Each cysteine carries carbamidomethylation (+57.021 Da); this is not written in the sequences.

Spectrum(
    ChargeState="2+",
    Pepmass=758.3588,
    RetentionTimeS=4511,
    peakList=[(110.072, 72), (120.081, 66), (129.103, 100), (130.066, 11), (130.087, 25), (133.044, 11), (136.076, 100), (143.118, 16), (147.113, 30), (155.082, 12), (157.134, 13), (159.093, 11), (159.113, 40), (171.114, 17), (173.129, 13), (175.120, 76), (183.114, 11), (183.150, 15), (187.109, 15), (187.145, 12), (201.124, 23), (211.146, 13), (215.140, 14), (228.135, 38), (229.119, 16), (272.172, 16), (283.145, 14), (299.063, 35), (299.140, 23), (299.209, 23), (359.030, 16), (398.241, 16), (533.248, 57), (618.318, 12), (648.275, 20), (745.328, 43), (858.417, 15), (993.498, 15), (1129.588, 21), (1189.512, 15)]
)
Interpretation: IGGVTDDLPN[Deamidated]GWDR 99%
Formula: C65H98N18O24 | Explained intensity: 28% | Bonds covered: 8 of 13 | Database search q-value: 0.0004 | Observed mass: 1514.703 Da | Residues whose order the peaks leave open: I1-G2, T5-D7, G11-D13
Assigned peaks:
  143.118 a2
  159.093 immonium W
  171.114 b2
  175.120 y1
  228.135 b3
  533.248 y4
  648.275 y5
  745.328 y6
  858.417 y7
  1189.512 y10

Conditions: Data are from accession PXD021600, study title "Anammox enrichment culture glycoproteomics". Species listed for the study: Candidatus Kuenenia stuttgartensis and Candidatus Brocadia sapporoensis. Conditions of this sample: material: enrichment culture biomass. Proteins were proteolysed with trypsin. Instrument and fragmentation method: Q Exactive, HCD.